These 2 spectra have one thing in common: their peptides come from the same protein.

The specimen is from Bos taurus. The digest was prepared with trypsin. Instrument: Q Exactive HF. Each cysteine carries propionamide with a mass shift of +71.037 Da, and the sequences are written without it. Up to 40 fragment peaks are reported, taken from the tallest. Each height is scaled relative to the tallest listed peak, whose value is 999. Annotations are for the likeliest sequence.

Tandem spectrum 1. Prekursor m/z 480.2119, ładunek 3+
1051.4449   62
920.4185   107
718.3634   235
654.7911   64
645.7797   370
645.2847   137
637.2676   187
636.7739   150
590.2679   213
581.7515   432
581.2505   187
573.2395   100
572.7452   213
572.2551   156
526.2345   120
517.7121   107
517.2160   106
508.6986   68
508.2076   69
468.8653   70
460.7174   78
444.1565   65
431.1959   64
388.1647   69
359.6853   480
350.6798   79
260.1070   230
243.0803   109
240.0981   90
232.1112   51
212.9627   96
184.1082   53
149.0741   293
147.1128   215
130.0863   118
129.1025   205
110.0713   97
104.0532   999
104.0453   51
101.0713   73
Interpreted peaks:
* 147.1128 = y1
* 718.3634 = y5
* 359.6853 = y5++
* 920.4185 = y7
* 460.7174 = y7++
* 526.2345 = y8++
* 590.2679 = y9++
* 260.1070 = b2
* 388.1647 = b3
* 129.1025 = y1-H2O
* 130.0863 = y1-NH3
* 350.6798 = y5-H2O++
* 581.7515 = y9-NH3++
* 645.2847 = y10-H2O++
* 645.7797 = y10-NH3++
* 243.0803 = b2-NH3
* 232.1112 = a2
* 572.2551 = internal-DHRY
* 101.0713 = imm Q
* 104.0532 = imm M
* 110.0713 = imm H
Peptide: MQQMSDHRYDK
Confidence: 0.99

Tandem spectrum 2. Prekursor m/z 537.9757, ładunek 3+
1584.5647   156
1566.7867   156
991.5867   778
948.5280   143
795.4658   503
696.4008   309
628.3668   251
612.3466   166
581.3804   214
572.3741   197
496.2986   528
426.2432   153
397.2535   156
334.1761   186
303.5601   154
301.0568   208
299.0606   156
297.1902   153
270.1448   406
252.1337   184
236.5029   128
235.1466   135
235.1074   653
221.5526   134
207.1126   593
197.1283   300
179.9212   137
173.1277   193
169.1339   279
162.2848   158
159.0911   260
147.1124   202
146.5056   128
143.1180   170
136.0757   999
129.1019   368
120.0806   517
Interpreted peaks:
* 147.1124 = y1
* 397.2535 = y3
* 581.3804 = y5
* 696.4008 = y6
* 795.4658 = y7
* 991.5867 = y9
* 496.2986 = y9++
* 235.1074 = b2
* 334.1761 = b3
* 129.1019 = y1-H2O
* 207.1126 = a2
* 169.1339 = internal-VP-CO
* 197.1283 = internal-VP
* 136.0757 = imm Y
Peptide: YAVSTVPVVDALHLK
Confidence: 0.99

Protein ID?
N(G),N(G)-dimethylarginine dimethylaminohydrolase 1 (DDAH1, P56965).

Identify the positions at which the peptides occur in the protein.
YAVSTVPVVDALHLK (161-175), MQQMSDHRYDK (201-211).

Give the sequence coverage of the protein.
Of 285 residues, they cover 26 (9%).